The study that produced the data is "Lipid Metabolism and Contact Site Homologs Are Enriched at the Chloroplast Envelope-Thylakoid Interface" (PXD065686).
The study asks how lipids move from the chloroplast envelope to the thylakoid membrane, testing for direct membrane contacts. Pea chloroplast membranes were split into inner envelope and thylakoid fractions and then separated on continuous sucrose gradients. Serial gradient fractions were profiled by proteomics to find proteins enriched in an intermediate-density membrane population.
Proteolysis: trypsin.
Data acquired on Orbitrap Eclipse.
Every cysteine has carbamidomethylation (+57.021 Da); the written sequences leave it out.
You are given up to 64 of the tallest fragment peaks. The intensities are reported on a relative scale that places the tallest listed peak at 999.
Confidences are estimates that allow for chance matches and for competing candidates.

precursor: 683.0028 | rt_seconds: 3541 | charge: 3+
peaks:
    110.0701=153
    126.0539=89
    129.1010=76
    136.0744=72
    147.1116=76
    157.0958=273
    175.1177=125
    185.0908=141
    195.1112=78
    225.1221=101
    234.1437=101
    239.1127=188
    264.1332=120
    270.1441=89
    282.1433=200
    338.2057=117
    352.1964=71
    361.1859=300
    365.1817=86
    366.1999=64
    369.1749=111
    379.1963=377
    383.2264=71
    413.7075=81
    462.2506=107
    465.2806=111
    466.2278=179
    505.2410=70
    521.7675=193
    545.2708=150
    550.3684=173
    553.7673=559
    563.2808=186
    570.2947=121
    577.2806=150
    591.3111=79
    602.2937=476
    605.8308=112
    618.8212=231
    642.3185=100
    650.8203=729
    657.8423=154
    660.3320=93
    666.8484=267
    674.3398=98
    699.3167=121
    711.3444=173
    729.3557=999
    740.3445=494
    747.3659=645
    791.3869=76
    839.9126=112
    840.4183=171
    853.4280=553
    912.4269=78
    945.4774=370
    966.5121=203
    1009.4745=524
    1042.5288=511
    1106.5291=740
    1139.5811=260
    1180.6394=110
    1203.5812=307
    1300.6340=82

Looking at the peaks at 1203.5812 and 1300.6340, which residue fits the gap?
The match is proline (P): gap 97.0528, residue mass 97.0528.

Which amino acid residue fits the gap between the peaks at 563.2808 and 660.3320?
Observed 97.0512, residue mass 97.0528, matched to proline (P).

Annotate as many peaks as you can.
175.1177 [y1], 699.3167 [y5], 912.4269 [y7], 1009.4745 [y8], 505.2410 [y8++], 1106.5291 [y9], 553.7673 [y9++], 1203.5812 [y10], 602.2937 [y10++], 1300.6340 [y11], 650.8203 [y11++], 791.3869 [y14++], 839.9126 [y15++], 185.0908 [b2], 282.1433 [b3], 369.1749 [b4], 466.2278 [b5], 563.2808 [b6], 660.3320 [b7], 747.3659 [b8], 945.4774 [y8-CH4SO], 1042.5288 [y9-CH4SO], 521.7675 [y9-CH4SO++], 1139.5811 [y10-CH4SO], 570.2947 [y10-CH4SO++], 618.8212 [y11-CH4SO++], 264.1332 [b3-H2O], 545.2708 [b6-H2O], 642.3185 [b7-H2O], 729.3557 [b8-H2O], 157.0958 [a2], 195.1112 [internal-PP], 379.1963 [internal-PPSP], 136.0744 [imm Y], 840.4183 [y15++ iso1]

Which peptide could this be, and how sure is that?
1) SPPSPPPSPPPPNVM[Oxidation]VYDR - fairly confident, 95%